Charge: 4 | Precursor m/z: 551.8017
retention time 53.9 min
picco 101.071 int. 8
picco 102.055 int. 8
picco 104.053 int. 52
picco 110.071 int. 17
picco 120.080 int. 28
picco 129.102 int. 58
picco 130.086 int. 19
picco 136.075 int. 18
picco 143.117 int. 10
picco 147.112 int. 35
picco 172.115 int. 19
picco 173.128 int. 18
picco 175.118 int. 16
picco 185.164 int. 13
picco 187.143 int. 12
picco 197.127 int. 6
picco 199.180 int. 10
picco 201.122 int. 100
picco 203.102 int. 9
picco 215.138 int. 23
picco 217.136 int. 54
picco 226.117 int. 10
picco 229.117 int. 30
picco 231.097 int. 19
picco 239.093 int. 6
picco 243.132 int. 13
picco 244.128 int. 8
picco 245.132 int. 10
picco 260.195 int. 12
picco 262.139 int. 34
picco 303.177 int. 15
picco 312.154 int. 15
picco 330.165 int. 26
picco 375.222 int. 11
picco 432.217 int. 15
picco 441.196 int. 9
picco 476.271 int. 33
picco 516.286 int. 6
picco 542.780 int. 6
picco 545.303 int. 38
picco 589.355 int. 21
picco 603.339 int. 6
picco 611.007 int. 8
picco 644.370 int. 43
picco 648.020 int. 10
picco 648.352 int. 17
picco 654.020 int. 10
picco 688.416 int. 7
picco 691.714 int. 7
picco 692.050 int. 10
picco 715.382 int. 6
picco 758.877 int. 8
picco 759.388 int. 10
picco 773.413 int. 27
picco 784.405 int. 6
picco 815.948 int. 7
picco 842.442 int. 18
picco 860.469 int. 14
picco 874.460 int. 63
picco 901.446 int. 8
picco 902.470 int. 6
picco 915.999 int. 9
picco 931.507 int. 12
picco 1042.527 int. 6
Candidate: MIESLTKDKVQAGDVITIDK - very strong
Mods: none | Molecular formula: C95H166N24O33S | Theoretical neutral mass: 2203.1770 Da | Share of listed intensity explained: 43% | Backbone bonds with an ion: 12 of 19 | Source protein: RuvB-like 2 (RUVBL2, Q9Y230) | Position in protein: 178-197 | Observed mass: 2203.178 Da
Annotated peaks: y_1-H2O = 129.10, a_2 = 217.14, imm. M = 104.05, y_1 = 147.11, y_2 = 262.14, y_4 = 476.27, internal IES = 330.17, y_5 = 589.36, y_1-NH3 = 130.09, b_18^3 = 648.35, internal IES-H2O = 312.15, y_8 = 860.47, y_9 = 931.51, y_3 = 375.22, b_2 = 245.13, y_19^3 M+1 = 692.05, y_18^3 = 654.02, y_17^2 = 916.00, b_14^2 = 758.88, imm. Q = 101.07, y_2-H2O = 244.13, imm. E = 102.06, y_17^3 = 611.01, y_6 = 688.42, y_15^2 = 815.95, y_19^3 = 691.71, y_10-NH3 = 1042.53

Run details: The sample was obtained from Homo sapiens. The sample: material: ejaculated spermatozoa. Proteins were subjected to digestion with trypsin. Ions fragmented via HCD.